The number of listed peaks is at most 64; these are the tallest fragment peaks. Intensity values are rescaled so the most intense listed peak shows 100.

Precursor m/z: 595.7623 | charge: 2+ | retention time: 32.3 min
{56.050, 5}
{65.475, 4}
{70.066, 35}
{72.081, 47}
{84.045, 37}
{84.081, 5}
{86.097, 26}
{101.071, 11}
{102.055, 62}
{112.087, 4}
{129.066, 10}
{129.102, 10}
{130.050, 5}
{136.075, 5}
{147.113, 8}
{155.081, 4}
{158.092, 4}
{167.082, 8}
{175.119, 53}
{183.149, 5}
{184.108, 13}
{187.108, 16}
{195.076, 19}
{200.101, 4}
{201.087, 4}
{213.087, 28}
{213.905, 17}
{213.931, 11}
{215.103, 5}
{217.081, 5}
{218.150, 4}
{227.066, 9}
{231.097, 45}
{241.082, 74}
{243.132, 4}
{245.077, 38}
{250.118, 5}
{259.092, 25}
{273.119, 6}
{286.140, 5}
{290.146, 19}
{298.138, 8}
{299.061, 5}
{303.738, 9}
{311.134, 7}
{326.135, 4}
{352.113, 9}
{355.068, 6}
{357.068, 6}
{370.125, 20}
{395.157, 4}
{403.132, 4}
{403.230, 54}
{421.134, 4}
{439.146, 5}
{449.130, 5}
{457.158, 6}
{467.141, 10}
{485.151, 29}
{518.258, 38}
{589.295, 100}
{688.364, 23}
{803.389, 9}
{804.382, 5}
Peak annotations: 175.119 y1, 290.146 y2, 403.230 y3, 518.258 y4, 589.295 y5, 688.364 y6, 803.389 y7, 259.092 b2, 158.092 y1-NH3, 273.119 y2-NH3, 241.082 b2-H2O, 370.125 b3-H2O, 485.151 b4-H2O, 102.055 a1, 231.097 a2, 187.108 int. DV-CO, 215.103 int. DV, 217.081 int. ED-CO, 227.066 int. ED-H2O, 245.077 int. ED, 286.140 int. DVA, 72.081 immonium V, 84.045 immonium E-H2O, 86.097 immonium L/I, 112.087 immonium R-NH3
Candidates, best first:
* EEEDVADIDR (prob. 99%)
PTMs: none | Elemental formula: C47H75N13O23 | Matched intensity: 70% | Cleavages seen: 8 of 9 | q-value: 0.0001 | Source protein: Translation initiation factor IF-2 (infB, A0ABM9MM95) | Protein positions: 299-308 | Residues the ladder does not order: none

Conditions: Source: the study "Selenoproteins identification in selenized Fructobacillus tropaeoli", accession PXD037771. Source species: Fructobacillus tropaeoli. The sample: strain: CRL 2034; material: cell-free extract; medium: MRSf; time: 24 h growth; extract: size-exclusion chromatography selenium peak fraction, trypsin digest. Protease used: trypsin. For these measurements the instrument was Q Exactive HF and fragmentation was done by HCD.